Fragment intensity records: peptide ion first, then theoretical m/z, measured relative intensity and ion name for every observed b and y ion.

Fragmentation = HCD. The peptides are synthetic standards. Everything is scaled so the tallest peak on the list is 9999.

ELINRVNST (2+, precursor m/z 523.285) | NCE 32
120.066=2649 "y1"
207.098=2341 "y2"
243.134=2746 "b2"
321.140=435 "y3"
402.222=401 "y7²⁺"
576.310=1304 "y5"
626.362=1439 "b5"
690.353=9589 "y6"
725.430=944 "b6"
803.437=9999 "y7"
839.473=2003 "b7"
916.521=576 "y8"
926.505=513 "b8"

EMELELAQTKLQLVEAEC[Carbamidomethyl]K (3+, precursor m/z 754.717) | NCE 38
147.113=1957 "y1"
261.090=4094 "b2"
307.143=9999 "y2"
390.133=2671 "b3"
436.186=2217 "y3"
503.217=290 "b4"
507.223=4387 "y4"
609.332=734 "y10²⁺"
632.260=202 "b5"
636.266=4582 "y5"
735.334=3498 "y6"
759.403=328 "y13²⁺"
848.418=3181 "y7"
976.477=2311 "y8"
1089.561=3064 "y9"
1217.656=1169 "y10"
1318.703=1420 "y11"

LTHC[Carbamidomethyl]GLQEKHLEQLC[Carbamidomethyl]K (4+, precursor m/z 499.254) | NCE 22
147.113=460 "y1"
215.139=1907 "b2"
307.143=243 "y2"
341.671=384 "b6²⁺"
352.198=270 "b3"
352.527=179 "y8³⁺"
395.710=1099 "y6²⁺"
402.201=146 "b10³⁺"
405.700=229 "b7²⁺"
420.228=464 "y3"
438.227=238 "y10³⁺"
439.896=212 "b11³⁺"
464.239=496 "y7²⁺"
482.910=1920 "b12³⁺"
525.596=516 "b13³⁺"
528.287=584 "y8²⁺"
548.273=3069 "y13³⁺"
548.286=3069 "y4"
563.291=190 "b14³⁺"
569.250=740 "b5"
592.808=1538 "y9²⁺"
593.959=9999 "y14³⁺"
602.798=914 "b10²⁺"
616.635=535 "b15³⁺"
627.642=6415 "y15³⁺"
656.838=1886 "y10²⁺"
659.340=202 "b11²⁺"
677.329=472 "y5"
682.334=332 "b6"
821.906=388 "y13²⁺"

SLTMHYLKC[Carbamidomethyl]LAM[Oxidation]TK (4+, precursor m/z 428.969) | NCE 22
147.113=158 "y1"
201.123=767 "b2"
370.177=273 "y6²⁺"
395.196=87 "y3"
427.555=1221 "y10³⁺"
434.225=159 "y7²⁺"
466.233=435 "y4"
471.235=501 "y11³⁺"
490.767=173 "y8²⁺"
504.917=9999 "y12³⁺"
542.612=1294 "y13³⁺"
572.299=530 "y9²⁺"
579.317=329 "y5"
640.828=1417 "y10²⁺"
706.348=190 "y11²⁺"
739.348=356 "y6"
756.872=62 "y12²⁺"

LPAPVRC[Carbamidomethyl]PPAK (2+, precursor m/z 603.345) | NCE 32
147.113=1949 "y1"
211.144=2453 "b2"
218.150=566 "y2"
282.181=1124 "b3"
315.203=364 "y3"
397.721=583 "b7²⁺"
412.255=864 "y4"
446.247=626 "b8²⁺"
462.758=4636 "y8²⁺"
494.773=309 "b9²⁺"
498.276=1440 "y9²⁺"
530.292=589 "b10²⁺"
546.803=9999 "y10²⁺"
572.286=334 "y5"
634.404=290 "b6"
728.387=379 "y6"
794.434=643 "b7"
827.456=264 "y7"
891.487=93 "b8"
924.508=4035 "y8"
988.540=114 "b9"
995.545=2851 "y9"
1059.577=831 "b10"
1092.598=1060 "y10"

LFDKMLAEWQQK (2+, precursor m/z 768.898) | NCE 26
147.113=1324 "y1"
261.160=1473 "b2"
275.171=1836 "y2"
376.187=1841 "b3"
403.230=1379 "y3"
504.282=2298 "b4"
581.308=3689 "y9²⁺"
589.309=4758 "y4"
631.816=405 "b10²⁺"
635.322=5068 "b5"
638.821=5937 "y10²⁺"
695.845=229 "b11²⁺"
712.356=4028 "y11²⁺"
718.352=3650 "y5"
748.406=5380 "b6"
789.389=8378 "y6"
819.443=3122 "b7"
902.473=9936 "y7"
948.486=3369 "b8"
1033.514=9999 "y8"
1134.565=1699 "b9"
1161.609=1465 "y9"
1262.624=2236 "b10"
1276.635=3703 "y10"
1390.682=1119 "b11"